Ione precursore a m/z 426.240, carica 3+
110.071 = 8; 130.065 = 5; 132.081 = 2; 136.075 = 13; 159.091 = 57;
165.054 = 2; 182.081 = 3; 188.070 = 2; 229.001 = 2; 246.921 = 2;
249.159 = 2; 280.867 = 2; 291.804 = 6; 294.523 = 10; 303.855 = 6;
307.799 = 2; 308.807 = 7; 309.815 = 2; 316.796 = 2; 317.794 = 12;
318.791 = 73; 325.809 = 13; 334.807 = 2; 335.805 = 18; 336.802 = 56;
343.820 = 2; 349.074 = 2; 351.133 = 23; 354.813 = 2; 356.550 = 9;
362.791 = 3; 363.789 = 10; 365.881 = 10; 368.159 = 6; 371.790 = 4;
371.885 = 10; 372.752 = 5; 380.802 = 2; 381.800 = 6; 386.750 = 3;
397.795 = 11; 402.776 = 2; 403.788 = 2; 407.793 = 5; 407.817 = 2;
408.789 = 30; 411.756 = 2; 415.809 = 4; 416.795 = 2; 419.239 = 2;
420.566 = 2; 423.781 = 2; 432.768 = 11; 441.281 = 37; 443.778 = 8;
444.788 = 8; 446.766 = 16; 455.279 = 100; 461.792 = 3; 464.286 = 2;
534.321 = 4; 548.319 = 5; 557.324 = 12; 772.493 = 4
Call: RRKAFLHWY, 90%
Modifications: none; Share of listed intensity explained: 32%; Backbone bonds with an ion: 3 of 8; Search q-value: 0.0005; Order not shown by the fragments: R1-L6
Annotation: 110.071: immonium H, 136.075: immonium Y, 159.091: immonium W, 182.081: y1, 368.159: y2, 386.750: b6++, 420.566: precursor-NH3+++, 446.766: b7-NH3++, 455.279: b7++, 548.319: b8++, 772.493: b6

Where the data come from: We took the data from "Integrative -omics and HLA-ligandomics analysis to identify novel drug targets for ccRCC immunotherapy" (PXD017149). Source organism: Homo sapiens. Sample details: material: tumor tissue; clinical group: clear cell renal cell carcinoma; extract: HLA class I peptides (W6/32 immunoprecipitation). The samples were not digested with a protease. The peptide ions were fragmented by HCD; the mass spectrometer was LTQ Orbitrap.